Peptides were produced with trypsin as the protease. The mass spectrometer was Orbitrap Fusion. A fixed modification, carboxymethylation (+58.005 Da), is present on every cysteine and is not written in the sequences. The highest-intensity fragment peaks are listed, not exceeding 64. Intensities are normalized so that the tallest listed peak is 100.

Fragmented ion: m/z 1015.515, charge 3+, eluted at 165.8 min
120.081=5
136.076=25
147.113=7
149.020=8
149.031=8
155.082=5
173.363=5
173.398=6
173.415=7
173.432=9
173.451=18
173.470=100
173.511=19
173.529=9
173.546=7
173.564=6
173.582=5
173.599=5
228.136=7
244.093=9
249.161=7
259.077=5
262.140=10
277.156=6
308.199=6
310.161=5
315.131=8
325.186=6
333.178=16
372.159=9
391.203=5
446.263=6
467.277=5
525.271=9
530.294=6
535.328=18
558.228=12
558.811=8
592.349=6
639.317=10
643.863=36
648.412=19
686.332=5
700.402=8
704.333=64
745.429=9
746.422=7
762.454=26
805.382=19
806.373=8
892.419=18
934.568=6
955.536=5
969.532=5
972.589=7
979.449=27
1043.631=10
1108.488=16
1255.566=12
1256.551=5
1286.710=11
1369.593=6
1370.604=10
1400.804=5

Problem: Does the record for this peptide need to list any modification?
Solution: Modifications to report: none.

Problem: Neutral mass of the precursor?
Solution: 3043.523 Da. Working: subtract the proton mass 1.00728 from the m/z, then multiply by 3.

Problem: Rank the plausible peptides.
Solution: VAGPPILNPIANEIYLNFESSTPCLADK
How sure: 99%
Runners-up: n/a

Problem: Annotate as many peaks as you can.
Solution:
120.081  immonium F
136.076  immonium Y
147.113  y1
155.082  GP internal
228.136  b3
244.093  NE internal
249.161  IY-CO internal
259.077  PC internal
262.140  y2
277.156  IY internal
308.199  PPI internal
315.131  ANE internal
325.186  b4
333.178  y3
372.159  PCL internal
446.263  y4
525.271  PIANE internal
535.328  b6
558.228  PCLAD internal
648.412  b7
704.333  y6
745.429  b8-NH3
762.454  b8
805.382  y7
892.419  y8
972.589  b10
979.449  y9
1043.631  b11
1108.488  y10
1255.566  y11
1286.710  b13
1369.593  y12